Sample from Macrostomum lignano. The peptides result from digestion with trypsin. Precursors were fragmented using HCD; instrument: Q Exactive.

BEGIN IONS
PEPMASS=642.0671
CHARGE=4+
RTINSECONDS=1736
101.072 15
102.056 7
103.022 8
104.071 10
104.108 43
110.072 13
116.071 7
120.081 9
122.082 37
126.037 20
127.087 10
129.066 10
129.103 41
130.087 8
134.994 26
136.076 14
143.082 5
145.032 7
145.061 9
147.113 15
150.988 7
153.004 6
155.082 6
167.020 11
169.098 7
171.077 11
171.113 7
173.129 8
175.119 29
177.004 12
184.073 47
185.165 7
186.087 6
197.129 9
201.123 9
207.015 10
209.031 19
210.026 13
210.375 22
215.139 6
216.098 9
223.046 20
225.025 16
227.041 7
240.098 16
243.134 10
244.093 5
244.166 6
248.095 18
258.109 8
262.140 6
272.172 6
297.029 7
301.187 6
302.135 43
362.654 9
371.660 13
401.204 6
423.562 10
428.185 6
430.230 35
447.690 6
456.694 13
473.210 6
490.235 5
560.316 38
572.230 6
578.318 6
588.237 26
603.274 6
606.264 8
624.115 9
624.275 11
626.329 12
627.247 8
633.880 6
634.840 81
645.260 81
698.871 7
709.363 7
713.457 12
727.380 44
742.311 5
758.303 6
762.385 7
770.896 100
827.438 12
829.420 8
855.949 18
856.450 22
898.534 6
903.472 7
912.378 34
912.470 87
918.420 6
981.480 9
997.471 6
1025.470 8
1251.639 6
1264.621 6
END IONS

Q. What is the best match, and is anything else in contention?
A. {"GSRGDDGPP[+15.9949]GISGQP[+15.9949]GLRGPDGSAGIR": 0.90}

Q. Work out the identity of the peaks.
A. 101.072 immonium Q, 127.087 int(GP-CO), 129.066 int(AG), 143.082 int(P[+15.9949]G-CO), 145.061 b2, 155.082 int(GP), 171.077 int(P[+15.9949]G), 171.113 int(GI), 173.129 int(IS-CO), 175.119 y1, 186.087 int(GQ), 201.123 int(IS), 216.098 int(GSA), 362.654 b8-H2O++, 371.660 b8++, 423.562 y13+++, 428.185 b9++, 447.690 b10-H2O++, 456.694 b10++, 473.210 b5, 560.316 y6, 578.318 y12++, 588.237 b6, 626.329 y13-NH3++, 627.247 b7-H2O, 634.840 y13++, 645.260 b7, 698.871 y14++, 727.380 y15++, 742.311 b8, 762.385 y16-NH3++, 770.896 y16++, 827.438 y17++, 829.420 y9, 855.949 y18++, 856.450 y18++ iso1, 903.472 y19-H2O++, 912.378 b10, 912.470 y19++, 997.471 a11, 1025.470 b11, 1251.639 y13-NH3

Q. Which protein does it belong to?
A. Fibrillar collagen NC1 domain-containing protein (A0A1I8FVY8), residues 1267 to 1293; the same sequence is also encoded elsewhere (other genes: 4).

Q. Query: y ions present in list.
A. y1, y6, y9, y12, y13, y14, y15, y16, y17, y18 and y19.

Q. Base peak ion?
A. The peak at m/z 770.896 belongs to y16++, i.e. the last 16 residues (SGQPGLRGPDGSAGIR), charge 2+.

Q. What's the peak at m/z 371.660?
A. m/z 371.660 is assigned as b8++, that is, the first 8 residues (GSRGDDGP), charge 2+.